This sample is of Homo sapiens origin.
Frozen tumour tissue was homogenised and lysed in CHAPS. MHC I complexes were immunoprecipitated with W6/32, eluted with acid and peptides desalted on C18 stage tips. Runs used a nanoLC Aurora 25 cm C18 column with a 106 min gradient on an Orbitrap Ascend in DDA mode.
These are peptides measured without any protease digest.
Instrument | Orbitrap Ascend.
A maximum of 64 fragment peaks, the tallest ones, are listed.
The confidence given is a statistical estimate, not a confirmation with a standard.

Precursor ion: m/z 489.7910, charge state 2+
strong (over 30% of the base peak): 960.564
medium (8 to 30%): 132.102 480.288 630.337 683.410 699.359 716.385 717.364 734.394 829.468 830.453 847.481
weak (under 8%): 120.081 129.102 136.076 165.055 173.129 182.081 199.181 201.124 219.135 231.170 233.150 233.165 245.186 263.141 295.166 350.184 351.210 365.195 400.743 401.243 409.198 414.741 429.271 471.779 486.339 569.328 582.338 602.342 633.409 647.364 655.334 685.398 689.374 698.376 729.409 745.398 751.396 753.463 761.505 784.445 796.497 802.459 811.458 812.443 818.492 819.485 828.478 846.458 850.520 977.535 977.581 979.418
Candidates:
1. QPRPPASLL (95%)
PTMs: none; Theoretical neutral mass: 977.5658 Da; Precursor error: +1.7 ppm; Share of listed intensity explained: 32%; Cleavages seen: 5 of 8; Species: Homo sapiens; Residues whose order the peaks leave open: R3-A6
Peaks accounted for: b7-NH3 = 717.36; b8-H2O = 829.47; b7-H2O = 716.39; b8 = 847.48; b8-NH3 = 830.45; b7 = 734.39; b6-NH3 = 630.34; y1 = 132.10; y2 = 245.19; a8 = 819.49; y8 = 850.52; y7 = 753.46; b6 = 647.36; b3-NH3 = 365.20